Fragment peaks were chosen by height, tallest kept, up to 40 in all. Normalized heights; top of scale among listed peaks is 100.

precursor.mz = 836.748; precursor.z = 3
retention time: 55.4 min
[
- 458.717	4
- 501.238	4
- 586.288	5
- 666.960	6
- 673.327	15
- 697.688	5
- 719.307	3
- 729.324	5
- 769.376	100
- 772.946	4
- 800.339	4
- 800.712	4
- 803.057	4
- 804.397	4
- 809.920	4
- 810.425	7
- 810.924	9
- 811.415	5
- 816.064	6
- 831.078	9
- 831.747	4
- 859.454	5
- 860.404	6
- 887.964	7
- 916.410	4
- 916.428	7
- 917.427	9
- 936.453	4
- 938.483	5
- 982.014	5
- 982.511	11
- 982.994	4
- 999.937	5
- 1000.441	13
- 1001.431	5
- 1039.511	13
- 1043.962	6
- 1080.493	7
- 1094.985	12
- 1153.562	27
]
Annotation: y14(2+) (809.920), y15(2+) (859.454), y16(2+) (887.964), y17(2+) (938.483), y19(2+) (1039.511), y21(2+) (1153.562), y21(3+) (769.376), y22(3+) (803.057), y14(2+) M+1 (810.425), y14(2+) M+2 (810.924)
Sequence: TTPMDSTGVPHILEHTVLC[Carbamidomethyl]GSQK
Conf.: 90%
Elemental formula: C106H174N30O36S2; Monoisotopic mass: 2507.2148 Da; Backbone bonds with an ion: 7 of 22; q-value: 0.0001; Protein: Presequence protease, mitochondrial (PITRM1, Q5JRX3); Protein positions: 94-116; Species: Homo sapiens; Neutral mass: 2507.222 Da

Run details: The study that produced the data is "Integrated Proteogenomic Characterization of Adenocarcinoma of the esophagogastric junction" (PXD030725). Species sampled: Homo sapiens. Proteomic and phosphoproteomic profiling of esophagogastric junction adenocarcinoma tumors and paired normal adjacent tissues from patients. The design supports tumor versus normal adjacent tissue comparisons and comparison of proteomic subtypes among tumors. The sample: material: esophagogastric junction tissue. For digestion, trypsin was used. Which instrument? autoflex.